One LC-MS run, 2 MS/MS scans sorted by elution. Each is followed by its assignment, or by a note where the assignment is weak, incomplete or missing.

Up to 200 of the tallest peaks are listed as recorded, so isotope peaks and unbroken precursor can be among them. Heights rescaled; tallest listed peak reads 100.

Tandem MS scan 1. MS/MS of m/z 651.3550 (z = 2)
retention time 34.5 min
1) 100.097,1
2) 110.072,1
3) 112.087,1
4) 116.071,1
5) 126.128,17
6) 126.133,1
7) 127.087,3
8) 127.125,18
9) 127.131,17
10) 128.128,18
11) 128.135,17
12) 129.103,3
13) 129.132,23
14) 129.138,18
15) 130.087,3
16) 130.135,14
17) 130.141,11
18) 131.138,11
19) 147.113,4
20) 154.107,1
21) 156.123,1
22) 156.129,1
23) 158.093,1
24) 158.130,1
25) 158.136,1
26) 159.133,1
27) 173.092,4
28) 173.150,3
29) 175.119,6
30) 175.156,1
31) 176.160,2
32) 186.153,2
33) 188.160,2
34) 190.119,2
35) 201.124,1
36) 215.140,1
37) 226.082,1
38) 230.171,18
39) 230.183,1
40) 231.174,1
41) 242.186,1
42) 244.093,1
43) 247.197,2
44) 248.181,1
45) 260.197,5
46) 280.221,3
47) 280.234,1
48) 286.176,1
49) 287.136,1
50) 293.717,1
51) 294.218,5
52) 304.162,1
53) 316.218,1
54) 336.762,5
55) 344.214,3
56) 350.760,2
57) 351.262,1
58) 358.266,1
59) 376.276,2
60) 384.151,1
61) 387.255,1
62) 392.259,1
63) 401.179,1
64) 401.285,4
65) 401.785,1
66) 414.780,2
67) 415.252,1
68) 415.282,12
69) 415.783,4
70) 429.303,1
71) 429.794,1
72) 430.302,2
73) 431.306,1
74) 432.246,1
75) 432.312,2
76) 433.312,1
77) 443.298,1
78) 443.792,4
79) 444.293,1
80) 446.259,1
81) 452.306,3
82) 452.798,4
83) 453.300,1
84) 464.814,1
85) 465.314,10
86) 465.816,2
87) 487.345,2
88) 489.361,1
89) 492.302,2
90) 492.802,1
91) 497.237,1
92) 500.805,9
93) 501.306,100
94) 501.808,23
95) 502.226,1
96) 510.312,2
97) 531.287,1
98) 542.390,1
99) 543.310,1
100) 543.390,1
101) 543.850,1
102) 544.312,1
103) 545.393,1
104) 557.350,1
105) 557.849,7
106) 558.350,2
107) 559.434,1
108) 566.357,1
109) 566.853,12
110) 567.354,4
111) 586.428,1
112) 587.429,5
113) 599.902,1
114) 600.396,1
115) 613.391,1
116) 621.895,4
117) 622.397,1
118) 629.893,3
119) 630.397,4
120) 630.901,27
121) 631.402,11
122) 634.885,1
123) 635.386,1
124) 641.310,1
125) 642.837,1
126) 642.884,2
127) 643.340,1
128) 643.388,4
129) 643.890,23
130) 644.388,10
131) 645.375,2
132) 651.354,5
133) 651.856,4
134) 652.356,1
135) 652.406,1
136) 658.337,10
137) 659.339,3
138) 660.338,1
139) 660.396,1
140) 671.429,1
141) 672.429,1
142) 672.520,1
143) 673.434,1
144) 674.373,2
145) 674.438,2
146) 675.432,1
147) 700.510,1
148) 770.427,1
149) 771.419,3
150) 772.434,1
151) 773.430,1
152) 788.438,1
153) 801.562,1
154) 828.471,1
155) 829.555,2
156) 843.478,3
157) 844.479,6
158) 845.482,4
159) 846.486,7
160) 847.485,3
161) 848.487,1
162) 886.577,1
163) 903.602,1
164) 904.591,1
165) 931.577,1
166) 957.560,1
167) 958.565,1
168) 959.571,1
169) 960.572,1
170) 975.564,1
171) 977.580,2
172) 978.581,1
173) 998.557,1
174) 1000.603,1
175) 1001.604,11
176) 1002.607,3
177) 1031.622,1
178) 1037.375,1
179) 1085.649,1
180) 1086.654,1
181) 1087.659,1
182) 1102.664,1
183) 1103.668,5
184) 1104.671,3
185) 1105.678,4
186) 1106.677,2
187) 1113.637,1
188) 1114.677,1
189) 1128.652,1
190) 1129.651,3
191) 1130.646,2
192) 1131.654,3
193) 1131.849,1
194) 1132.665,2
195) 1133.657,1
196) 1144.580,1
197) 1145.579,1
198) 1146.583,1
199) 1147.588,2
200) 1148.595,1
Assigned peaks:
* 112.087 = immonium R-NH3
* 126.128 = reporter
* 126.133 = reporter
* 127.125 = reporter
* 127.131 = reporter
* 128.128 = reporter
* 128.135 = reporter
* 129.132 = reporter
* 129.138 = reporter
* 130.135 = reporter
* 130.141 = reporter
* 131.138 = reporter
* 158.093 = y1-NH3
* 175.119 = y1
* 230.171 = cleaved tag
* 231.174 = cleaved tag isotope
* 287.136 = y2-NH3
* 304.162 = y2
* 316.218 = a1
* 344.214 = b1
* 387.255 = a2
* 401.179 = y3-NH3
* 415.252 = b2
* 531.287 = y4
* 543.310 = b3
* 544.312 = b3 isotope
* 641.310 = b4-NH3
* 642.837 = parent-NH3++
* 643.340 = parent-NH3++ isotope
* 651.354 = parent++
* 651.856 = parent++ isotope
* 652.356 = parent++ 2nd isotope
* 658.337 = b4
* 659.339 = b4 isotope
* 660.338 = b4 2nd isotope
* 771.419 = b5
* 998.557 = b7
Leading candidate: (tmt)-NAQN(deam)LLNER
Conf.: 75%

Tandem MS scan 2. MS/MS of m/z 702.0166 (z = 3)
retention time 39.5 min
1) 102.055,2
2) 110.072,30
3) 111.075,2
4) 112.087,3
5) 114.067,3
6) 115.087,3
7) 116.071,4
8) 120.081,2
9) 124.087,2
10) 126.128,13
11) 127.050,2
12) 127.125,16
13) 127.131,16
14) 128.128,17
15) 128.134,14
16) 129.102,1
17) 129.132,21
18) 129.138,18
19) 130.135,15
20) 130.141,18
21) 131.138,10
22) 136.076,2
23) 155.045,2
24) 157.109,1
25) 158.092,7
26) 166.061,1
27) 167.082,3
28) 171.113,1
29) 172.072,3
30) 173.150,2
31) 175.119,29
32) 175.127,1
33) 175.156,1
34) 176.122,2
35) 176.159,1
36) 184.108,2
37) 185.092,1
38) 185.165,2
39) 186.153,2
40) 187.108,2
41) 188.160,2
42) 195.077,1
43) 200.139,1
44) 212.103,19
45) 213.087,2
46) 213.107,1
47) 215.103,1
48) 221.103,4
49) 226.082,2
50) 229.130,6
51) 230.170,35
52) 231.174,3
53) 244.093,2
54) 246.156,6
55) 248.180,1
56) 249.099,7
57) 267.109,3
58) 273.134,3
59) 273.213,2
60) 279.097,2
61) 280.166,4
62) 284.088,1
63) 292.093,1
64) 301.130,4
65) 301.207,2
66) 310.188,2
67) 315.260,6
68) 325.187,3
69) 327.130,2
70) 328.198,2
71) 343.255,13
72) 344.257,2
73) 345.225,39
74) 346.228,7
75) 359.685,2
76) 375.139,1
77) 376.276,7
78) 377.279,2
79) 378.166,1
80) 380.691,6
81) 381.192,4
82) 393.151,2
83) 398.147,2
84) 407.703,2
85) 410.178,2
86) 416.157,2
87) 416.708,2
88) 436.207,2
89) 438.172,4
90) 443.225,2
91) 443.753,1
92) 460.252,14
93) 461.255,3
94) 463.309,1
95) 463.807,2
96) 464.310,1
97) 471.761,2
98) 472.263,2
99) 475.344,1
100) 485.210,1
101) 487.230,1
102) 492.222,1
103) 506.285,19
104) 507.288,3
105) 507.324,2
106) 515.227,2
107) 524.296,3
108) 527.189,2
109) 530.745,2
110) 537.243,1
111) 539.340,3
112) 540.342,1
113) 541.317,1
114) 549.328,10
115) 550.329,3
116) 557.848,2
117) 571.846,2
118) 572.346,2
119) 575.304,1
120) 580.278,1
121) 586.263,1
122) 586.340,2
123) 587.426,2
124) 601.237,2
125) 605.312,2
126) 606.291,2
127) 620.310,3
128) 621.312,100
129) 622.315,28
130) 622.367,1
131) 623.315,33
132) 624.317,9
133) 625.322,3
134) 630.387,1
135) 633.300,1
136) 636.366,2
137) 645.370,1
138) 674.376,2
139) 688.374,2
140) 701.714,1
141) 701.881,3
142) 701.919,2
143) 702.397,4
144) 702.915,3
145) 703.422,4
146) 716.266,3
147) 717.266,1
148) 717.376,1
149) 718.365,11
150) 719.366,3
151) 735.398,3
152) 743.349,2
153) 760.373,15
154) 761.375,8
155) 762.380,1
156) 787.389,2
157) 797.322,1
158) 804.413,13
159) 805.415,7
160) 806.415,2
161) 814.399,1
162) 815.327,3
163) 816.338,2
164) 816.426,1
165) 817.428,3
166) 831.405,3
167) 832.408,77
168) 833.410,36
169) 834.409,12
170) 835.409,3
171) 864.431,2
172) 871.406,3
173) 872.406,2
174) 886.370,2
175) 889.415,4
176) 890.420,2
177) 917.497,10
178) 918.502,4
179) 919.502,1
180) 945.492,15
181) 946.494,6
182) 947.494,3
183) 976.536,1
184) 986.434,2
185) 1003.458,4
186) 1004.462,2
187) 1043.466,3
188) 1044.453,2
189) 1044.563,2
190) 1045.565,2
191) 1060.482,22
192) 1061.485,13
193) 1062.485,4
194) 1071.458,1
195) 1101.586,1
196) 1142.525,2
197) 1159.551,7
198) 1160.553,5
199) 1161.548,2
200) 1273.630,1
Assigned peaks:
* 102.055 = immonium E
* 110.072 = immonium H
* 111.075 = immonium H isotope
* 112.087 = immonium R-NH3
* 126.128 = reporter
* 127.125 = reporter
* 127.131 = reporter
* 128.128 = reporter
* 128.134 = reporter
* 129.132 = reporter
* 129.138 = reporter
* 130.135 = reporter
* 130.141 = reporter
* 131.138 = reporter
* 136.076 = immonium Y
* 157.109 = y1-H2O
* 158.092 = y1-NH3
* 171.113 = int(VA)
* 172.072 = int(GN)
* 175.119 = y1
* 176.122 = y1 isotope
* 184.108 = int(PN-CO)
* 185.092 = int(DP-CO)
* 187.108 = int(DV-CO)
* 212.103 = int(PN)
* 213.087 = int(DP)
* 213.107 = int(PN) isotope
* 215.103 = int(DV)
* 226.082 = int(NE-H2O)
* 229.130 = y2-NH3
* 230.170 = cleaved tag
* 231.174 = cleaved tag isotope
* 244.093 = int(NE)
* 246.156 = y2
* 249.099 = int(EH-H2O)
* 267.109 = int(EH)
* 273.134 = int(HY-CO)
* 279.097 = int(YD)
* 301.130 = int(HY)
* 315.260 = a1
* 325.187 = int(PNI)
* 327.130 = int(DPN)
* 328.198 = y3-NH3
* 343.255 = b1
* 344.257 = b1 isotope
* 345.225 = y3
* 346.228 = y3 isotope
* 378.166 = int(YDV)
* 380.691 = y6++
* 381.192 = y6++ isotope
* 416.157 = int(HYD)
* 436.207 = y7-H2O++
* 438.172 = int(GNEH)
* 443.225 = y4-NH3
* 460.252 = y4
* 461.255 = y4 isotope
* 506.285 = b2
* 507.288 = b2 isotope
* 515.227 = int(HYDV)
* 530.745 = y9++
* 580.278 = y10++
* 606.291 = y5-NH3
* 621.312 = b3
* 622.315 = b3 isotope
* 623.315 = y5
* 624.317 = y5 isotope
* 625.322 = y5 2nd isotope
* 718.365 = b4
* 719.366 = b4 isotope
* 743.349 = y6-NH3
* 760.373 = y6
* 761.375 = y6 isotope
* 762.380 = y6 2nd isotope
* 804.413 = a5
* 805.415 = a5 isotope
* 806.415 = a5 2nd isotope
* 814.399 = b5-H2O
* 832.408 = b5
* 833.410 = b5 isotope
* 834.409 = b5 2nd isotope
* 835.409 = b5 3rd isotope
* 871.406 = y7-H2O
* 872.406 = y7-H2O isotope
* 889.415 = y7
* 890.420 = y7 isotope
* 917.497 = a6
* 918.502 = a6 isotope
* 919.502 = a6 2nd isotope
* 945.492 = b6
* 946.494 = b6 isotope
* 947.494 = b6 2nd isotope
* 986.434 = y8-NH3
* 1003.458 = y8
* 1004.462 = y8 isotope
* 1044.563 = b7
* 1045.565 = b7 isotope
* 1060.482 = y9
* 1061.485 = y9 isotope
* 1062.485 = y9 2nd isotope
* 1101.586 = b8
* 1142.525 = y10-NH3
* 1159.551 = y10
* 1160.553 = y10 isotope
* 1161.548 = y10 2nd isotope
Leading candidate: (tmt)-IM(diox)DPNIVGNEHYDVAR
Conf.: 90%

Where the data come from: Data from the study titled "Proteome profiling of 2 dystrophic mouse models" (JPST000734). This sample is of Mus musculus origin. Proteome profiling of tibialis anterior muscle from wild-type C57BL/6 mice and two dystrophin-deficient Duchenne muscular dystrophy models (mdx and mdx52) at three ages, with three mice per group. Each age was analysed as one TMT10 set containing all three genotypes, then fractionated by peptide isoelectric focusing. Sample details: strain: C57BL/6 background; material: tibialis anterior muscle; health: mixed: healthy and Duchenne muscular dystrophy models; multiplexed genotypes: wild type, mdx, mdx52 (3 mice each); fraction: IEF fraction 41. Proteins were digested with trypsin. The fragmentation method was HCD, and the measurements were made on Q Exactive.